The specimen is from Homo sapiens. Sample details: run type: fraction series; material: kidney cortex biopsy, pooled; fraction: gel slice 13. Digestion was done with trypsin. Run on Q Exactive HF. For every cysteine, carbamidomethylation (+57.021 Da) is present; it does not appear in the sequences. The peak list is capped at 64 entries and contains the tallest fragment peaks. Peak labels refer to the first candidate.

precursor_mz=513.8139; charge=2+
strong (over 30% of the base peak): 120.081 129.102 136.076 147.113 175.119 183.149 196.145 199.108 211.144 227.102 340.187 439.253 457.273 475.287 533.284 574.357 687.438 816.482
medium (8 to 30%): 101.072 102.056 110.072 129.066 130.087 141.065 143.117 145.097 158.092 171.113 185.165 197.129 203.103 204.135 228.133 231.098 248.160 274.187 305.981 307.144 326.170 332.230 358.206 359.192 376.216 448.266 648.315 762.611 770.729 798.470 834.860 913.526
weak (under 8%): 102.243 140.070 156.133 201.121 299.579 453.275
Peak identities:
y1	147.113
y2	248.160
y3	376.216
y4	475.287
y5	574.357
y6	687.438
y7	816.482
y8	913.526
y8(2+)	457.273
b2	211.144
b3	340.187
b4	453.275
y1-18	129.102
y1-17	130.087
y3-18	358.206
y3-17	359.192
y7-18	798.470
y8-18(2+)	448.266
a2	183.149
PE-28 internal	199.108
PE internal	227.102
VQ internal	228.133
PEIV internal	439.253
imm Q	101.072
imm E	102.056
Likeliest peptide: LPEIVVQTK (confidence 0.99)
Modifications: none
Elemental formula: C47H83N11O14
Theoretical neutral mass: 1025.6121 Da
Precursor mass error: +1.1 ppm
Intensity explained: 63%
Bonds covered: 8 of 8
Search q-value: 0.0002
Source protein: Probable D-lactate dehydrogenase, mitochondrial (LDHD, Q86WU2)
Protein positions: 398-406
Residues the ladder does not order: none